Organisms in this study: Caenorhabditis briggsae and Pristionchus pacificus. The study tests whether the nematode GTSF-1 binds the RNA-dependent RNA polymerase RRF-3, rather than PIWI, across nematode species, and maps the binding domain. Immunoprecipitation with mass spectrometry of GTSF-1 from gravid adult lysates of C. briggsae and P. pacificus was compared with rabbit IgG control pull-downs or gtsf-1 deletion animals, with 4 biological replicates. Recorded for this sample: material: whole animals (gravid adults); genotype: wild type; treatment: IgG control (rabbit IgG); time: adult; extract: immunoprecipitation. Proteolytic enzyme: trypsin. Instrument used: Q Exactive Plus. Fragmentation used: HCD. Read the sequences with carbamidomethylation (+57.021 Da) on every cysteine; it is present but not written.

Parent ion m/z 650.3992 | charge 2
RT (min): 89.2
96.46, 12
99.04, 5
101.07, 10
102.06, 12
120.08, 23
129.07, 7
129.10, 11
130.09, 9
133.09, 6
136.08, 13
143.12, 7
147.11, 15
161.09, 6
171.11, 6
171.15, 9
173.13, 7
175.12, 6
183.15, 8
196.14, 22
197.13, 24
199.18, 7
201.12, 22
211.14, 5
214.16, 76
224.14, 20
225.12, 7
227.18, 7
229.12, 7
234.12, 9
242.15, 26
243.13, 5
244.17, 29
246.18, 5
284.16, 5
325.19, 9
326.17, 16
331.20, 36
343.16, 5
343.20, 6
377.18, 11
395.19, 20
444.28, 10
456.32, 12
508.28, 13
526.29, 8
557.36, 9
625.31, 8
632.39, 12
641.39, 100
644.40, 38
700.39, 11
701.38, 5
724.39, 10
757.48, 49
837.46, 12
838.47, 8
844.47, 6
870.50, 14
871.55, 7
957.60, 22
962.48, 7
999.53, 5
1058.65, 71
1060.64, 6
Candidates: {"QITSLLSIISPK": "high"}
PTMs: none; Elemental formula: C59H106N14O18; Calculated mass: 1298.7810 Da; Precursor error: +2.2 ppm; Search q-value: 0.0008; Taxon: Pristionchus pacificus; Observed mass: 1298.784 Da; Stretches of unproven order: Q1-I2, S4-L5
Annotation:
ion	m/z
a1	101.07
y1-H2O	129.10
y1-NH3	130.09
y1	147.11
internal-SL-CO	173.13
internal-LL-CO	199.18
internal-SL	201.12
a2	214.16
b2-H2O	224.14
b2-NH3	225.12
internal-LL	227.18
b2	242.15
y2	244.17
b3-H2O	325.19
b3-NH3	326.17
y3	331.20
b3	343.20
y4	444.28
b5-NH3	526.29
y5	557.36
precursor-H2O++	641.39
y6	644.40
y7	757.48
y9	957.60
y10	1058.65